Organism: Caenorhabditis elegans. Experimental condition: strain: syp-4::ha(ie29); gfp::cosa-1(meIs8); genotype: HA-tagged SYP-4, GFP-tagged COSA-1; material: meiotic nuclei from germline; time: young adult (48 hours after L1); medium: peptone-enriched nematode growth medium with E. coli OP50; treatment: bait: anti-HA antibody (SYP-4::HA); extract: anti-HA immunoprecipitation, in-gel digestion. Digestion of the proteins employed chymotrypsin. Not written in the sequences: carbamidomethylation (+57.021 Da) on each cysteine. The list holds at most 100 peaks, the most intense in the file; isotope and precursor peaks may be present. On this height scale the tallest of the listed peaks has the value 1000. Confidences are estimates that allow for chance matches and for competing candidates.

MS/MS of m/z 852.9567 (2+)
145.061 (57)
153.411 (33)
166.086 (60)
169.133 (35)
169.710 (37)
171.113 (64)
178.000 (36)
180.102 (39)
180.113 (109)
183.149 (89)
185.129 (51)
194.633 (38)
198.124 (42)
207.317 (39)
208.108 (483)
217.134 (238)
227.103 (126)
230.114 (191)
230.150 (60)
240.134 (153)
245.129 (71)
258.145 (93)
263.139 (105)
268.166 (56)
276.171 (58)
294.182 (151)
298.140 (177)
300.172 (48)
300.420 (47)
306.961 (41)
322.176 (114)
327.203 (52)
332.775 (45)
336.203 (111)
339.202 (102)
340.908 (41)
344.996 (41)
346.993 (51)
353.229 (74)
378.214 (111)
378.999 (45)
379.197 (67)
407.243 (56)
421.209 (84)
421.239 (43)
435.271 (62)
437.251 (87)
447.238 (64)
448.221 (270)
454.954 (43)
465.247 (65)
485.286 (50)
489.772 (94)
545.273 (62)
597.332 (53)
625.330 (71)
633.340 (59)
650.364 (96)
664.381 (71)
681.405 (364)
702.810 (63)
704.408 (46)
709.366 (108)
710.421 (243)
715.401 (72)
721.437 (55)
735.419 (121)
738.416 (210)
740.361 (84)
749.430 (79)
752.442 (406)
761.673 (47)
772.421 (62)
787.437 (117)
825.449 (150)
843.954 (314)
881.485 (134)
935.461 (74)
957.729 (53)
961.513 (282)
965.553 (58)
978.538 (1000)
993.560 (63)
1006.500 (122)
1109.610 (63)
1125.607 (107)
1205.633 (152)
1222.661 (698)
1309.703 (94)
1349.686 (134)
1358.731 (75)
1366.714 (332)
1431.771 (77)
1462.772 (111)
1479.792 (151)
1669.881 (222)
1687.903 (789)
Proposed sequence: QPIGSPFPEAPVRVPN 99%
Mods: none; Calculated monoisotopic mass: 1703.8995 Da; Backbone bonds with an ion: 11 of 15; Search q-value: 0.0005; Protein: Nematode Specific Peptide family (nsph-2, Q94401); Organism: Caenorhabditis elegans; Stretches of unproven order: Q1-P2, P11-V12, R13-V14, P15-N16
Fragment annotation: 145.061 is int(GS) | 171.113 is int(IG) | 198.124 is a2 | 208.108 is b2-H2O | 217.134 is int(PF-CO) | 227.103 is int(PE) | 230.114 is y2 | 240.134 is int(IGS-H2O) | 245.129 is int(PF) | 258.145 is int(IGS) | 268.166 is int(PIG) | 298.140 is int(PEA) | 322.176 is b3-NH3 | 339.202 is b3 | 353.229 is int(PVR) | 378.214 is b4-H2O | 379.197 is b4-NH3 | 465.247 is b5-H2O | 485.286 is y4 | 489.772 is y9++ | 650.364 is int(PEAPVR) | 664.381 is y6-NH3 | 681.405 is y6 | 709.366 is b7-H2O | 735.419 is y7-NH3 | 752.442 is y7 | 843.954 is prec-H2O++ | 881.485 is y8 | 935.461 is b9-H2O | 961.513 is y9-NH3 | 978.538 is y9 | 1006.500 is b10-H2O | 1125.607 is y10 | 1205.633 is y11-NH3 | 1222.661 is y11 | 1309.703 is y12 | 1349.686 is y13-NH3 | 1358.731 is b13-H2O | 1366.714 is y13 | 1462.772 is y14-NH3 | 1479.792 is y14